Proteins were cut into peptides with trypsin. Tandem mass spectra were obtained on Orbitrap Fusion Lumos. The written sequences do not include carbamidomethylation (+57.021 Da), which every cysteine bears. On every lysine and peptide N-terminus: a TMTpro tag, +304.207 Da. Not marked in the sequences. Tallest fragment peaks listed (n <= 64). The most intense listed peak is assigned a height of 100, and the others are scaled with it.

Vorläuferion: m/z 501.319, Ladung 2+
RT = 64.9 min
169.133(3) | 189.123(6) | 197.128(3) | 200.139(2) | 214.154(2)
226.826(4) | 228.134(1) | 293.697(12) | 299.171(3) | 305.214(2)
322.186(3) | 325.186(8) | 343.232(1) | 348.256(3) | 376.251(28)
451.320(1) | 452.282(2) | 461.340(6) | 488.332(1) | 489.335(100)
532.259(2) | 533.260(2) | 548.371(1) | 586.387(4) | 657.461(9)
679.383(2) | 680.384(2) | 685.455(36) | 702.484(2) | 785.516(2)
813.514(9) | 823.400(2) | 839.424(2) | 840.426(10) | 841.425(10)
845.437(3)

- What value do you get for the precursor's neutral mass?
  The m/z less the proton mass (1.00728), all multiplied by 2, is 1000.623 Da.

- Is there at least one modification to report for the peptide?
  Nope.

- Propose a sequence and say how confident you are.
  AIPVQVA
Estimated confidence: 0.95

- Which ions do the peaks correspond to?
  {"y2": 189.12, "b1": 376.25, "b2": 489.34, "b3": 586.39, "b4": 685.46, "b5": 813.51, "y3-H2O": 299.17, "a1": 348.26, "a2": 461.34, "a4": 657.46, "a5": 785.52, "int. PV-CO": 169.13, "int. PV": 197.13, "int. VQ-CO": 200.14, "int. VQ": 228.13, "int. PVQ": 325.19, "intact tag": 305.21}

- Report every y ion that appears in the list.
  y2.

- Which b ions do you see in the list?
  b1, b2, b3, b4 and b5.

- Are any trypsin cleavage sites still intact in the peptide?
  The peptide contains none.